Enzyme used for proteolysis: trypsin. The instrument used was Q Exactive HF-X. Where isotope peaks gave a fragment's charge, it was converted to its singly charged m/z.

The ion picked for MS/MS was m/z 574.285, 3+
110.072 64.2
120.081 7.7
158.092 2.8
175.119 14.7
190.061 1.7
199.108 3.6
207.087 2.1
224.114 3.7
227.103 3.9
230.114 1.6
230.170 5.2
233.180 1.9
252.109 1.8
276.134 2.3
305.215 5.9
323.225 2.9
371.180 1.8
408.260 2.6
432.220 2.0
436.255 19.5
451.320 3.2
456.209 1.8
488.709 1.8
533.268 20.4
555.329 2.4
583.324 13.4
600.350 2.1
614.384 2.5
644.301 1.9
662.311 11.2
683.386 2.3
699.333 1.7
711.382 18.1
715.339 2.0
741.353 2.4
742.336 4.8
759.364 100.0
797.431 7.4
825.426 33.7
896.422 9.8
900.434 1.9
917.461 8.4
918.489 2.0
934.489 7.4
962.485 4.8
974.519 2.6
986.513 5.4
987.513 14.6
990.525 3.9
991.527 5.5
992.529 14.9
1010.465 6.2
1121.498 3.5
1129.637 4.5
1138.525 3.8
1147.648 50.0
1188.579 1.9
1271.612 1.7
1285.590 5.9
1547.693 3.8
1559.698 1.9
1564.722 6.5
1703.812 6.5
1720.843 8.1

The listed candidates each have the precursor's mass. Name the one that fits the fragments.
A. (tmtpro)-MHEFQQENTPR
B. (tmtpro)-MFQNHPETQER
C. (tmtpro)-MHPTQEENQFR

B, which is (tmtpro)-MFQNHPETQER. How many b and y ions match? 3 for A, 15 for B and 4 for C.

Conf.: secure
Annotation:
imm(H)	110.072
imm(F)	120.081
y1-NH3	158.092
y1	175.119
internal-PE-CO	199.108
internal-NH-CO	224.114
internal-PE	227.103
internal-TQ	230.114
internal-NH	252.109
internal-FQ	276.134
whole tag	305.215
y6-H2O++	371.180
a1	408.260
y3	432.220
b1	436.255
internal-PETQ	456.209
y4	533.268
a2	555.329
b2	583.324
y5-H2O	644.301
y5	662.311
a3	683.386
b3	711.382
y6-H2O	741.353
y6-NH3	742.336
y6	759.364
a4	797.431
b4	825.426
y7	896.422
a5	934.489
b5	962.485
y8	1010.465
y9-NH3	1121.498
y9	1138.525
b7	1188.579
b8-H2O	1271.612
y10	1285.590
precursor	1720.843